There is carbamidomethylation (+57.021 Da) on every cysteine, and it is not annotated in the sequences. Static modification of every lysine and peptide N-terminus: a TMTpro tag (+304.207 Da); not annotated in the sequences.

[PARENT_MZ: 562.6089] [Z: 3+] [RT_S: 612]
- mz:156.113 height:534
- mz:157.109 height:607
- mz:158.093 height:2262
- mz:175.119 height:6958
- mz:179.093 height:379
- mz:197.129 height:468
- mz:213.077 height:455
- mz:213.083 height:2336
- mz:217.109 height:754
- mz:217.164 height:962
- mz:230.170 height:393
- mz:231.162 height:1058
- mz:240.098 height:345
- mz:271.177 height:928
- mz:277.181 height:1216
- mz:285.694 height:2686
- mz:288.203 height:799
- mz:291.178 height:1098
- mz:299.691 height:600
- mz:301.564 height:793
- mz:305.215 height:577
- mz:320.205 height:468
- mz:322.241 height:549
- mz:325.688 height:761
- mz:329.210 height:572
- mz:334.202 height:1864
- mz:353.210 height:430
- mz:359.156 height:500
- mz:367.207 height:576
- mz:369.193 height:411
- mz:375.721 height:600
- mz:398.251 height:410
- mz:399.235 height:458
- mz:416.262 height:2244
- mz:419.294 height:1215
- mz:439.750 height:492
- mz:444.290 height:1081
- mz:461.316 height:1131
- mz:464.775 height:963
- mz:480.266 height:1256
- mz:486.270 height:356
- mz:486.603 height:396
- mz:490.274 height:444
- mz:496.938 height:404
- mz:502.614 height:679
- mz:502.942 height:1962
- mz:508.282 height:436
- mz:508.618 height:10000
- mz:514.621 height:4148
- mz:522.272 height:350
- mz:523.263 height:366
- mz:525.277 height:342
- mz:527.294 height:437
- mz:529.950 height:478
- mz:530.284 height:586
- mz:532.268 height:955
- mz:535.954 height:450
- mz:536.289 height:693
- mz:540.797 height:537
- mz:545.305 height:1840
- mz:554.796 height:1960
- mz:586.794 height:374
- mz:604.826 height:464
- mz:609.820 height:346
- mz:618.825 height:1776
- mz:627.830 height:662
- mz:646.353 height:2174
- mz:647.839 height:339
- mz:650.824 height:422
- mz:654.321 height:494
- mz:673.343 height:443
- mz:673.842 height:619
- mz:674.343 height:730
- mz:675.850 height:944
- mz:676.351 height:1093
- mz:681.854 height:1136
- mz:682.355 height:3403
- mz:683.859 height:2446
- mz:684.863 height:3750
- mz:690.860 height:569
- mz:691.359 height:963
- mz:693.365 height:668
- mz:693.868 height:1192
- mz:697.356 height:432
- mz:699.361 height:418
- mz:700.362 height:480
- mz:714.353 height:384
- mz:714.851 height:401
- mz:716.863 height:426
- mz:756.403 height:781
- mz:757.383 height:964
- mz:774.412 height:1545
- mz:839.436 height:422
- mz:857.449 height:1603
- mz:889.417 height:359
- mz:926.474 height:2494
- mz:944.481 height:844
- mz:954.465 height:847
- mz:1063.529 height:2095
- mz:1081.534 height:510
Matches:
* RHS(+79.97)M(+15.99)QTEQIR (high, 99%)
Modified residues: phosphorylation on S3 and oxidation on M4
Chemical formula: C59[13C]7H114N21[15N]2O24PS
Calculated mass: 1684.8041 Da
Explained intensity: 30%
Bond coverage: 8 of 9
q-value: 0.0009
Source protein: Ankyrin repeat domain 34A (Ankrd34a, B2RW11)
Taxon: Mus musculus
Residues whose order the peaks leave open: S3-M4
Annotated peaks:
m/z 175.119: y1
m/z 288.203: y2
m/z 416.262: y3
m/z 545.305: y4
m/z 646.353: y5
m/z 774.412: y6
m/z 461.316: b1
m/z 231.162: b1++
m/z 299.691: b2++
m/z 157.109: y1-H2O
m/z 158.093: y1-NH3
m/z 271.177: y2-NH3
m/z 398.251: y3-H2O
m/z 399.235: y3-NH3
m/z 527.294: y4-H2O
m/z 756.403: y6-H2O
m/z 757.383: y6-NH3
m/z 857.449: y7-CH4SO
m/z 291.178: b2-NH3++
m/z 334.202: b3-H3PO4++
m/z 522.272: b6-H3PO4++
m/z 586.794: b7-H3PO4++
m/z 650.824: b8-H3PO4++
m/z 529.950: prec-H3PO4+++
m/z 359.156: QTE internal
m/z 305.215: whole tag
m/z 530.284: prec-H3PO4+++ 13C

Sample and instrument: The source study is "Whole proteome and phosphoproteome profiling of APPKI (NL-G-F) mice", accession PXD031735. The sample comes from Mus musculus. Sample conditions: material: brain. Digestion protease: trypsin. Measured on Q Exactive HF (HCD).